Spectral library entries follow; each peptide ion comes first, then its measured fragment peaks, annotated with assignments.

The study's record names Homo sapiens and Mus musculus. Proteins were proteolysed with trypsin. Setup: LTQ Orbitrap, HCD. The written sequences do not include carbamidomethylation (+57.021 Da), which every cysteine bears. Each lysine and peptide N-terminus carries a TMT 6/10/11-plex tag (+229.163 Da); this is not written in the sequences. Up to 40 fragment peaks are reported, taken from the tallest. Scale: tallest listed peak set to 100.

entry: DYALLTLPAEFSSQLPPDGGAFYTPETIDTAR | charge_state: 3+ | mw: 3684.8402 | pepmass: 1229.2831
#MZ,height,annotation
1808.844,21,y17 isotope
1807.839,17,y17
1498.710,23,y14
1313.631,15,y11
1166.564,19,y10
1019.594,34,b7
1003.502,24,y9
1001.584,56,b7-H2O
906.511,86,b6
904.928,16,y17++ isotope
904.426,12,y17++
902.455,53,y8
888.500,100,b6-H2O
862.485,16,
805.464,82,b5
777.468,9,a5
692.380,96,b4
676.360,15,y6
664.385,14,a4
642.287,9,
614.291,13,
579.297,67,b3
551.301,9,a3
508.260,20,b2
495.219,14,int PPDGGA
467.224,20,
462.230,10,y4
445.206,13,y4-NH3
444.755,16,
347.203,50,y3
345.197,16,b1
328.150,8,int TPE
310.139,19,int PPD
298.139,46,int PAE
230.170,13,whole tag
178.351,13,
175.119,21,y1
169.097,26,int PA
141.102,10,int PA-CO
120.081,12,immonium F
Conf.: 99%

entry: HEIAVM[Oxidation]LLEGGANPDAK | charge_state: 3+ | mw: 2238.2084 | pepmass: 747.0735
#MZ,height,annotation
1168.579,9,
1087.555,7,y9
1039.578,9,b7
959.506,17,
958.512,12,y8
926.495,30,b6
888.468,15,
873.451,19,
862.496,21,b6-CH4SO
779.460,60,b5
775.384,28,
773.434,12,y5
751.464,9,a5
718.364,7,
680.391,86,b4
659.391,75,y4
617.380,7,
609.355,39,b3
587.323,9,
562.339,22,y3
520.294,9,b7++
496.271,40,b2
480.312,10,
474.239,9,
463.751,100,b6++
447.312,69,y2
431.752,8,
390.234,53,b5++
376.275,29,y1
376.236,16,
367.229,17,b1
340.700,69,b4++
330.199,8,y4++
305.181,21,b3++
291.183,13,
230.170,53,whole tag
213.086,7,int PD
178.353,8,
178.346,14,
110.071,11,immonium H
Conf.: 99%

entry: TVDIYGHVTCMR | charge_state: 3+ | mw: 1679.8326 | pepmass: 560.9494
#MZ,height,annotation
1023.447,7,y8
878.480,31,b6
860.384,21,y7
821.459,14,b5
803.364,8,y6
793.464,4,a5
666.305,40,y5
658.396,33,b4
630.401,6,a4
567.237,40,y4
550.210,4,y4-NH3
545.312,100,b3
544.309,3,
523.211,3,
494.275,5,
473.328,5,
466.190,5,y3
449.163,5,y3-NH3
433.297,3,
430.286,8,b2
402.186,7,y6++
376.276,6,
358.151,4,int YGH
331.218,9,b1
306.159,3,y2
294.156,4,int GHV
289.133,5,y2-NH3
262.085,4,int TC
248.180,4,
237.134,5,int HV
230.170,13,whole tag
209.139,7,int HV-CO
195.087,11,int GH
178.350,9,
175.119,12,y1
167.093,8,int GH-CO
158.092,4,y1-NH3
136.076,38,immonium Y
120.081,3,
110.071,48,immonium H
Conf.: 99%

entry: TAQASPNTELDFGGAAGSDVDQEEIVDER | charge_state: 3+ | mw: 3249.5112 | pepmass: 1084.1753
#MZ,height,annotation
1562.698,7,
1491.659,12,y13 isotope
1490.656,8,y13
1358.680,13,b11 isotope
1357.678,9,b11
1232.580,9,y10 isotope
1231.577,8,y10
1133.513,10,y9 isotope
1132.510,9,y9
1129.568,15,b9
1017.483,14,y8
1000.462,6,y8-NH3
899.478,15,b7
760.382,8,y6
688.382,100,b5
670.372,13,b5-H2O
670.304,6,int PNTELD
660.387,15,a5
631.340,11,y5
601.351,47,b4
573.356,9,a4
556.282,6,
530.314,37,b3
518.256,10,y4
502.319,7,a3
491.761,8,
442.193,7,int PNTE
419.188,15,y3
402.255,14,b2
331.218,9,b1
313.150,10,int PNT
304.161,98,y2
295.140,16,int PNT-H2O
287.135,6,y2-NH3
244.092,6,int DQ
230.170,12,whole tag
212.103,14,int PN
178.351,9,
175.119,30,y1
120.081,13,immonium F
Conf.: 99%

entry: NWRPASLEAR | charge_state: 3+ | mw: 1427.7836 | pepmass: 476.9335
#MZ,height,annotation
1029.522,11,
743.404,99,y7
669.366,34,b3-NH3
646.351,26,y6
637.840,27,
637.340,20,
636.841,13,
592.324,37,b8++
578.326,42,
575.314,32,y5
559.303,13,
547.319,31,
530.292,27,b2
527.804,13,b7++
513.806,38,
502.297,15,a2
471.261,26,b6++
457.262,15,
376.276,20,
345.197,10,
344.213,51,b1
343.700,19,b3++
326.161,10,
316.218,9,a1
309.135,10,
256.129,15,int PAS
251.652,16,
248.181,10,
246.156,100,y2
230.170,61,whole tag
229.129,19,y2-NH3
175.119,77,y1
169.097,9,int PA
159.092,22,immonium W
158.092,29,y1-NH3
136.076,16,
116.071,10,
115.087,16,
112.087,18,immonium R-NH3
110.071,18,
Conf.: 99%

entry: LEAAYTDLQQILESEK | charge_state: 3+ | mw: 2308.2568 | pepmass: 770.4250
#MZ,height,annotation
1110.656,20,
1106.591,17,b8
993.507,100,b7
940.573,34,
939.570,33,
913.533,33,
868.533,20,
834.476,42,y5
802.413,34,
786.418,26,
777.433,36,b5
766.465,31,
721.392,35,y4
657.376,15,
642.438,40,
624.427,15,
614.371,74,b4
604.358,30,
603.857,17,
603.402,42,
592.350,44,y3
544.293,28,
543.334,25,b3
529.354,50,
505.318,16,y2
490.318,55,
472.297,17,b2
470.240,22,
442.323,34,
441.249,16,
376.276,63,y1
344.196,15,
343.254,45,b1
315.259,18,a1
294.181,26,
230.170,93,whole tag
197.128,32,
178.349,23,
169.133,26,
136.075,80,immonium Y
Conf.: 99%